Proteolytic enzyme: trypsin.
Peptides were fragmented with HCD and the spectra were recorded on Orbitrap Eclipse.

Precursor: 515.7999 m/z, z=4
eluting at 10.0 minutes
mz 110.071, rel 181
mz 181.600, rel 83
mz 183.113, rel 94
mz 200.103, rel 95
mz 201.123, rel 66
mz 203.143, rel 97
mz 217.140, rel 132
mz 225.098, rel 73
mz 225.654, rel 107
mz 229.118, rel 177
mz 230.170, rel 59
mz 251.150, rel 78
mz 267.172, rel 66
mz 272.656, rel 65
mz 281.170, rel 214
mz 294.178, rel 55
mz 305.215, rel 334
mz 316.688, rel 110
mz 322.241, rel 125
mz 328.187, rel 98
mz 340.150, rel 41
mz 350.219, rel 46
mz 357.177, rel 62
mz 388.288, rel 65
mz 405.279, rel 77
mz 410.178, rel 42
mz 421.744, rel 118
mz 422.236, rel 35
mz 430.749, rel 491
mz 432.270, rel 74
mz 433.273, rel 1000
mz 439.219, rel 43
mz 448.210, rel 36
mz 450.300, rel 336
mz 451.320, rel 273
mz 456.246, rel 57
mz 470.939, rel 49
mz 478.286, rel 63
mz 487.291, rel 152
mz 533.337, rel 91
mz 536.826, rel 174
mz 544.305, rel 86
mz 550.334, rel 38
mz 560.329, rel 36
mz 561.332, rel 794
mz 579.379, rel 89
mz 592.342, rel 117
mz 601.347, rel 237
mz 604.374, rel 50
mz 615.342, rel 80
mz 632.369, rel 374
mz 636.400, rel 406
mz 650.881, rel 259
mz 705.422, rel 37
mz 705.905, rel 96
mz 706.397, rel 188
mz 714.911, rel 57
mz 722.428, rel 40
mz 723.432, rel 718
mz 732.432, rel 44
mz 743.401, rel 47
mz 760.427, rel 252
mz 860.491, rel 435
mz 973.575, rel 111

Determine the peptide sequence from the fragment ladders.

Precursor record: m/z 515.7999 | charge 4+ | neutral mass 2059.170 Da.

Beginning at water plus a proton (19.018), read the y ions from the C-terminus:
y1 451.320: +432.302 = K(+304.21)
y2 579.379: +128.059 = Q
y3 636.400: +57.021 = G
y4 723.432: +87.032 = S
y5 860.491: +137.059 = H
y6 973.575: +113.084 = L/I
Taking the last y ion from MH+ leaves 1086.60 = a gap (residues unknown)

b series, reading in from the N-terminus, initial value a proton (1.007):
b1 433.273: +432.266 = Q with the terminal +304.21
b2 561.332: +128.059 = Q
b3 632.369: +71.037 = A
b4 760.427: +128.058 = Q

From b 760.427, y 973.575 and the neutral mass: 327.18 = a gap (residues unknown)

Partial sequence: [+304.2071]-QQAQ[gap 327.18]LHSGQK[+304.2071]. Read L as L or I.

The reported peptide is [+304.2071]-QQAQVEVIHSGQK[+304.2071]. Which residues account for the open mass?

327.18 = VEV (calculated 327.179)
Calculated mass 2059.167 Da; observed 2059.170 Da.

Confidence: very strong, 99%
Fragment matches: b1 433.27; b2 561.33; y4 723.43; y5++ 430.75; y5 860.49; y3 636.40; b3 632.37; whole tag 305.22; y1 451.32; y9++ 650.88; b4 760.43; y8++ 601.35; imm. H 110.07; internal-VE 229.12; y7++ 536.83; y6++ 487.29; y5-H2O++ 421.74; y8-H2O++ 592.34; y6 973.58; internal-VEV 328.19; y10-H2O++ 705.91; internal-QA 200.10; a2 533.34; y2 579.38; b2-NH3 544.31; b3-NH3 615.34; internal-IH 251.15; a1 405.28; internal-HS 225.10; internal-VE-CO 201.12; y6-H2O++ 478.29; internal-QVE 357.18; y10++ 714.91; internal-QVEV 456.25; a3 604.37; b4-NH3 743.40; internal-VIH 350.22; a4 732.43; internal-HSGQ 410.18; y4-H2O 705.42; y5-NH3++ 422.24